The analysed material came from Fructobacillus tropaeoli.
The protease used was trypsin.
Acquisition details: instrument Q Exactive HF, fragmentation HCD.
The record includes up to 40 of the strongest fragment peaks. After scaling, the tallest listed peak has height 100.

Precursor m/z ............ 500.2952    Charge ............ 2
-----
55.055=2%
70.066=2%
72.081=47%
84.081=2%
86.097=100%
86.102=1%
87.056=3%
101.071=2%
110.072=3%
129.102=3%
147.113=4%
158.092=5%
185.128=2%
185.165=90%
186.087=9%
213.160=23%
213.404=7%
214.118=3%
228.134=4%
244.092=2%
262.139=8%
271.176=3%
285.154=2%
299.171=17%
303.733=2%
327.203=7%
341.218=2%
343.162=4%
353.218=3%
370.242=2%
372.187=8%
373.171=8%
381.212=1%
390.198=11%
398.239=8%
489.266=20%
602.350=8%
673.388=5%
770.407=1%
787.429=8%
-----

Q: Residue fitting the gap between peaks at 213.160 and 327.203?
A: Gap: 114.043 | Match: asparagine (N) | Residue mass: 114.043

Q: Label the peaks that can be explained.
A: 147.113 y1 +K, 262.139 y2 +D, 390.198 y3 +Q, 489.266 y4 +V, 602.350 y5 +I, 673.388 y6 +A, 787.429 y7 +N, 213.160 b2 +LV, 327.203 b3 +N, 398.239 b4 +A, 129.102 y1-18, 372.187 y3-18, 373.171 y3-17, 770.407 y7-17, 381.212 b4-17, 185.165 a2, 370.242 a4, 158.092 int(NA-28), 185.128 int(AI), 186.087 int(NA), 214.118 int(VN), 228.134 int(VQ), 244.092 int(QD), 285.154 int(VNA), 299.171 int(NAI), 341.218 int(IVQ), 343.162 int(VQD), 72.081 immonium V, 84.081 immonium K-17, 86.097 immonium L/I, 87.056 immonium N, 101.071 immonium Q

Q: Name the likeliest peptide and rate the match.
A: LVNAIVQDK
Reliability: 0.99